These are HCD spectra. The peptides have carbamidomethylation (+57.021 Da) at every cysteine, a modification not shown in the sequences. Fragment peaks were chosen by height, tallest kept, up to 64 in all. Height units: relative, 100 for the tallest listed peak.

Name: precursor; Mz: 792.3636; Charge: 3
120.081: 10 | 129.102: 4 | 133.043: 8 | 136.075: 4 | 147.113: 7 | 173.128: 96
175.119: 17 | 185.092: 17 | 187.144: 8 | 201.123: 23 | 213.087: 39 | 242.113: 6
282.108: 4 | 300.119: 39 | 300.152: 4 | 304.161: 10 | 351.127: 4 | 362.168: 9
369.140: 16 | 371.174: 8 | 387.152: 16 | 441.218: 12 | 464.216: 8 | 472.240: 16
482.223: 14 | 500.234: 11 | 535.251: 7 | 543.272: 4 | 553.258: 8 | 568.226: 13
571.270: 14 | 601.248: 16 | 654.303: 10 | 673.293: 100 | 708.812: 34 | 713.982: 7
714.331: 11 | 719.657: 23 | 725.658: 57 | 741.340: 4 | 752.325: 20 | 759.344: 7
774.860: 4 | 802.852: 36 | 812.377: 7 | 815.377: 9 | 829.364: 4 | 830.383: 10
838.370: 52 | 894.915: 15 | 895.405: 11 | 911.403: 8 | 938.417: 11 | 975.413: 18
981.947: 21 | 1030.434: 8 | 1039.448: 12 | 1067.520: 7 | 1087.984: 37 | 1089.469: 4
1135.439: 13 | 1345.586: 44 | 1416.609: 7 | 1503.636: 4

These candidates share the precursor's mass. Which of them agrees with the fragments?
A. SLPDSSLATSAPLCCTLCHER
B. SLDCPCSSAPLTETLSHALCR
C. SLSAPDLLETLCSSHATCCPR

A

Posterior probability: 0.99
What each peak is: {"133.04": "Imm-C(cam)", "173.13": "a2", "175.12": "y1", "185.09": "internal PD-CO", "201.12": "b2", "213.09": "internal PD", "282.11": "internal PDS-H2O", "300.12": "internal PDS", "304.16": "y2", "371.17": "internal PLC", "387.15": "internal PDSS", "441.22": "y3", "472.24": "a5", "482.22": "b5-H2O", "500.23": "b5", "568.23": "y8++", "571.27": "internal PDSSLA", "601.25": "y4", "673.29": "y10++", "708.81": "y11++", "714.33": "y5", "725.66": "y19+++", "752.33": "y12++", "802.85": "y13++", "815.38": "y6", "829.36": "y14-H2O++", "838.37": "y14++", "894.92": "y15++", "938.42": "y16++", "975.41": "y7", "981.95": "y17++", "1030.43": "y18-H2O++", "1039.45": "y18++", "1087.98": "y19++", "1135.44": "y8", "1345.59": "y10", "1416.61": "y11", "1503.64": "y12"}